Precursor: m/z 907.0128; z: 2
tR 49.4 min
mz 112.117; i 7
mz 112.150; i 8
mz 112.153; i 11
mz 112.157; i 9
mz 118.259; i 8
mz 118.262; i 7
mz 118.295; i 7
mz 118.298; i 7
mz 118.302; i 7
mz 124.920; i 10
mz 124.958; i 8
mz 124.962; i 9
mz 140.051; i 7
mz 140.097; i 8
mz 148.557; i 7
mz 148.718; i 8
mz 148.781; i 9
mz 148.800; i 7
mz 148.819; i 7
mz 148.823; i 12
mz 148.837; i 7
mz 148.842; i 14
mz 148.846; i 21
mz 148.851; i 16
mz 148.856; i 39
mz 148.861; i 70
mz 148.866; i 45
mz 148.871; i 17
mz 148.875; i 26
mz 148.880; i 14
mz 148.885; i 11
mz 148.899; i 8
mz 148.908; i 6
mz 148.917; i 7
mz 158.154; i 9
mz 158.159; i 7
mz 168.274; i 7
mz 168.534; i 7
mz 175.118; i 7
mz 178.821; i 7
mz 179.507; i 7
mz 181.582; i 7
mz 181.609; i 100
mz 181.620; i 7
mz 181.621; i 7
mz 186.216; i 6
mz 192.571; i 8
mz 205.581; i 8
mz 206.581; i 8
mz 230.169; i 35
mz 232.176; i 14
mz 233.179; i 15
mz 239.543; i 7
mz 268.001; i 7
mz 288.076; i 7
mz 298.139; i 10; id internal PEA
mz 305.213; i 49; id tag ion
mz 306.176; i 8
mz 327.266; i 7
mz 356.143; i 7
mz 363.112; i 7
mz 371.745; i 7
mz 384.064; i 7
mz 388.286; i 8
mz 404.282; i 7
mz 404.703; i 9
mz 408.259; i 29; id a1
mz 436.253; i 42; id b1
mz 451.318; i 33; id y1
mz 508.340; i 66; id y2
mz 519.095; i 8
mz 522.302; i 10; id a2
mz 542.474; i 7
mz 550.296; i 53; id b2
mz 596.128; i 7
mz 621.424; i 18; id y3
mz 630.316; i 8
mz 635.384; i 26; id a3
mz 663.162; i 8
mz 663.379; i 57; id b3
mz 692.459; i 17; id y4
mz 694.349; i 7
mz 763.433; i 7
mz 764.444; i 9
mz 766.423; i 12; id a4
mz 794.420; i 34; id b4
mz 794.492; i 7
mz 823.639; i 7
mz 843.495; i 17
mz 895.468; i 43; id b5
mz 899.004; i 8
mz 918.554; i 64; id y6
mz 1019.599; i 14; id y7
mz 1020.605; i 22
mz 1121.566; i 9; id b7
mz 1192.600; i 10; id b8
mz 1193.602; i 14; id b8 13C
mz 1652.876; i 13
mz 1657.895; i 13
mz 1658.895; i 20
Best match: [TMTpro]-MNLMTPEALGK[TMTpro] (0.99)
Modified residues: a TMTpro tag on the N-terminus and a TMTpro tag on K11 | Bonds covered: 9 of 10 | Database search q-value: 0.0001 | Species: Homo sapiens | Precursor neutral mass: 1812.011 Da | Residues the ladder does not order: P6-E7

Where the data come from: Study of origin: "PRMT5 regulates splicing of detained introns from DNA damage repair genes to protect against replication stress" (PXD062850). Sample: Homo sapiens. The sample: material: Merkel cell carcinoma cells. Cleavage enzyme: trypsin. Fragmentation: HCD; instrument: Orbitrap Eclipse.